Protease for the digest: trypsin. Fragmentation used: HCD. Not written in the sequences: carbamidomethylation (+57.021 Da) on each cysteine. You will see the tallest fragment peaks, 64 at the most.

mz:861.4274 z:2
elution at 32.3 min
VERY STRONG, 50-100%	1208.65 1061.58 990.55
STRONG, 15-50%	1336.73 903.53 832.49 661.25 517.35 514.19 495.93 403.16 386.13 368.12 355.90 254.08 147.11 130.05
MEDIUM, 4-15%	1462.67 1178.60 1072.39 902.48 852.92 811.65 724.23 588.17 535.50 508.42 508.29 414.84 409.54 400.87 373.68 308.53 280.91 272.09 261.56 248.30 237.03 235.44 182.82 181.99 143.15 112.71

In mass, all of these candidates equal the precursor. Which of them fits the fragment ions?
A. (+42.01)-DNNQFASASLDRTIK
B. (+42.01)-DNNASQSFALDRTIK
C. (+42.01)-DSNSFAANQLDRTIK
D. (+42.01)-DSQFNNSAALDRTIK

The answer is A. Compare the matched b and y ions: 13 for A, 6 for B, 3 for C and 3 for D.

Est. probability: 0.99
Fragment assignments: 130.05: a1 | 147.11: y1 | 254.08: b2-18 | 272.09: b2 | 368.12: b3-18 | 386.13: b3 | 514.19: b4 | 517.35: y4 | 661.25: b5 | 832.49: y7 | 852.92: precursor-17(2+) | 903.53: y8 | 990.55: y9 | 1061.58: y10 | 1208.65: y11 | 1336.73: y12 | 1462.67: b13